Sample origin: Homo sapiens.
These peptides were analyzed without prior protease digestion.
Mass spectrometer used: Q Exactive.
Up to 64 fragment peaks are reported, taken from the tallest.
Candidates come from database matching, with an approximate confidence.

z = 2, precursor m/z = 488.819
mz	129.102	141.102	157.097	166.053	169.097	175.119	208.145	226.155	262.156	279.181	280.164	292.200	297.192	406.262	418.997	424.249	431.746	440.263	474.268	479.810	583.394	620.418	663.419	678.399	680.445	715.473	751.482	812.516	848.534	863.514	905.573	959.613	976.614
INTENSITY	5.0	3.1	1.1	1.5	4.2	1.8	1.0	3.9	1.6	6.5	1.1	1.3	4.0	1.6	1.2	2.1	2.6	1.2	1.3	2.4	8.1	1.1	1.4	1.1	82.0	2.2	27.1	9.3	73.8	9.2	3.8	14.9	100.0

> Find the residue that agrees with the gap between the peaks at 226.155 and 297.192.
Delta = 71.037; match: alanine (A) (residue mass 71.037).

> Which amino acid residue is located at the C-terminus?
Arginine, i.e. R.

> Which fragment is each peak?
m/z 175.119: y1 +R
m/z 583.394: y5
m/z 292.200: y5^2
m/z 680.445: y6 +P
m/z 751.482: y7 +A
m/z 848.534: y8 +P
m/z 226.155: b2 +KP
m/z 297.192: b3 +A
m/z 663.419: y6-NH3
m/z 208.145: b2-H2O
m/z 279.181: b3-H2O
m/z 280.164: b3-NH3
m/z 474.268: b5-NH3
m/z 479.810: precursor-H2O^2
m/z 141.102: PA-CO internal
m/z 169.097: PA internal

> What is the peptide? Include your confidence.
  KPAPPLVVR - high, 99%